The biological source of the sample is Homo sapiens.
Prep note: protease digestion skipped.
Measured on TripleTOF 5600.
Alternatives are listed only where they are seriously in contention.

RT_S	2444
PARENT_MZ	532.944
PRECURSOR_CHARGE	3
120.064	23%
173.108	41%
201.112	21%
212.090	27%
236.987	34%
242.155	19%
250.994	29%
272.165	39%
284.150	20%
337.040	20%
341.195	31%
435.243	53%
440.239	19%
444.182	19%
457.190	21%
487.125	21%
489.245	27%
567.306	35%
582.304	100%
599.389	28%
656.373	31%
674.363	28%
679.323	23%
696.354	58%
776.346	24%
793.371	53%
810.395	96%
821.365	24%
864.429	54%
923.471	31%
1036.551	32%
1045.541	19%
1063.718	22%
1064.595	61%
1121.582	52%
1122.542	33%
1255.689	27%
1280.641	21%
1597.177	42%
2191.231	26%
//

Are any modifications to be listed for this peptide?
No, nothing to report.

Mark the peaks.
272.165: y2
435.243: y3
582.304: y4
696.354: y5
810.395: y6
923.471: y7
1036.551: y8
674.363: b7
679.323: y5-NH3
793.371: y6-NH3
1122.542: y9-NH3
341.195: b4-H2O
440.239: b5-H2O
489.245: int. LNNF

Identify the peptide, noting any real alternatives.
TASVVCLLNNFYPR
How sure: very strong, 99%
Other candidates: n/a